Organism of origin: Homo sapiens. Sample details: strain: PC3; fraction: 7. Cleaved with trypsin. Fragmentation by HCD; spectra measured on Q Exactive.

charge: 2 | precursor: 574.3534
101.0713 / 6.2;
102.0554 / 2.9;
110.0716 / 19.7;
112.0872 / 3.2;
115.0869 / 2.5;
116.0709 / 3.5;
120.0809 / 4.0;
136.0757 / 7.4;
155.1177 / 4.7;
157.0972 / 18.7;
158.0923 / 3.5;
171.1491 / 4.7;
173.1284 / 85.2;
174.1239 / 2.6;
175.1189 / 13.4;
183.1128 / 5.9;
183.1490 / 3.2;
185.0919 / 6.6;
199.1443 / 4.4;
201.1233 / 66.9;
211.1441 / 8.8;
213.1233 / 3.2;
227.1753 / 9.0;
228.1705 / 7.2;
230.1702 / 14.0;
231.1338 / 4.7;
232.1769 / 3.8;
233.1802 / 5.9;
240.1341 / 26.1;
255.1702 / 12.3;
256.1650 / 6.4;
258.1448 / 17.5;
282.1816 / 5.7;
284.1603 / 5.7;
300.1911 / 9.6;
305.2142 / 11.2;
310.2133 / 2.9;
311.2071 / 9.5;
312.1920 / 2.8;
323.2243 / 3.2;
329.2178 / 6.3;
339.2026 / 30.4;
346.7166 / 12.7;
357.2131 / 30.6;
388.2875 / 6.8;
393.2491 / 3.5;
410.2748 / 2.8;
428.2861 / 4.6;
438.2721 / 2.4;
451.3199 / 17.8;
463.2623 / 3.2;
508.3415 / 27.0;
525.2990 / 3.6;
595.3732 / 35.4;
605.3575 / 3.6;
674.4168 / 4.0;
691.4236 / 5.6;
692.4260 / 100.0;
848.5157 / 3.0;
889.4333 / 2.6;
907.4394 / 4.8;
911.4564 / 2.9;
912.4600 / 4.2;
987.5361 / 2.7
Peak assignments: 451.32 is y1+, 508.34 is y2+, 595.37 is y3+, 692.43 is y4+, 346.72 is y4++, 848.52 is y6+, 201.12 is b2+, 300.19 is b3+, 357.21 is b4+, 674.42 is y4-H2O+, 183.11 is b2-H2O+, 282.18 is b3-H2O+, 339.20 is b4-H2O+, 438.27 is b5-H2O+, 173.13 is a2+, 329.22 is a4+, 157.10 is internal VG, 171.15 is internal VV-CO, 185.09 is internal PS, 199.14 is internal VV, 256.17 is internal VVG, 284.16 is internal VPS, 305.21 is whole tag
Hits:
#1 TVVGVPSGK(tmtpro) (confidence 0.99)
Molecular formula: C45[13C]7H91N11[15N]2O15
Share of listed intensity explained: 66%
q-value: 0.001
Organism: Homo sapiens
Precursor neutral mass: 1146.692 Da
Residues whose order the peaks leave open: T1-V2